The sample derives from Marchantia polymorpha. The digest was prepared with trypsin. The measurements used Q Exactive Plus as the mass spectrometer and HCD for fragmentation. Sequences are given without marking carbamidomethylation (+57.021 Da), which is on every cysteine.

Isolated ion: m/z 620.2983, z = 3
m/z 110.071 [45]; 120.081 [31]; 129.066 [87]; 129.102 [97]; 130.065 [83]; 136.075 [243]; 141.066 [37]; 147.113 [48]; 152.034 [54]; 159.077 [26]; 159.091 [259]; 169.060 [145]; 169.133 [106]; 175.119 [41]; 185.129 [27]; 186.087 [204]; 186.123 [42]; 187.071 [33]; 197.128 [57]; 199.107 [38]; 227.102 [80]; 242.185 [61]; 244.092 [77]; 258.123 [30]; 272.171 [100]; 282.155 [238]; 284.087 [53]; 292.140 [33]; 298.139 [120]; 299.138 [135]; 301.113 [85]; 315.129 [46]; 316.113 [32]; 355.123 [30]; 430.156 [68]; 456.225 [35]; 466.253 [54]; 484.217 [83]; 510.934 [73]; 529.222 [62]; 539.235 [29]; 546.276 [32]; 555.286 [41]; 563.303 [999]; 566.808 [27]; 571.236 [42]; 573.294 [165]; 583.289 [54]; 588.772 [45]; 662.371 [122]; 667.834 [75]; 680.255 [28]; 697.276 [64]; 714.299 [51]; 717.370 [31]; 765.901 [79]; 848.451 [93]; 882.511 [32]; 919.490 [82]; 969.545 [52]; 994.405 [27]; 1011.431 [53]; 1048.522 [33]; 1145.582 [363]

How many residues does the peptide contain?
Peptide length = 17 residues.

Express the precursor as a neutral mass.
1857.873 Da, obtained as 3 × (m/z − 1.00728).

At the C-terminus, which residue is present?
Arginine (R)

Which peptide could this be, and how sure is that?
{"GQDAENVPEAWVPGHPR": "99%"}

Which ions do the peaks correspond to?
563.303	y5
1145.582	y10
159.091	immonium W
282.155	y5²⁺
186.087	b2
573.294	y10²⁺
169.060	b2-NH3
662.371	y6
298.139	int(PEA)
169.133	int(VP-CO)
272.171	y2
848.451	y7
301.113	b3
484.217	int(PEAW)
919.490	y8
227.102	int(PE)
244.092	int(QD)
430.156	int(DAEN)
697.276	b7-NH3
197.128	int(VP)
466.253	y4
583.289	int(PEAWV)
1011.431	b10
284.087	b3-NH3
714.299	b7
315.129	int(QDA)
110.071	immonium H
175.119	y1
199.107	int(PE-CO)
1048.522	y9
187.071	int(DA)
292.140	int(PGH)
316.113	int(DAE)
546.276	y5-NH3
355.123	b4-NH3
258.123	int(AW)
994.405	b10-NH3
159.077	int(DA-CO)

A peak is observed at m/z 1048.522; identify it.
For m/z 1048.522, the assignment is y9: the last 9 residues (EAWVPGHPR), charge 1+.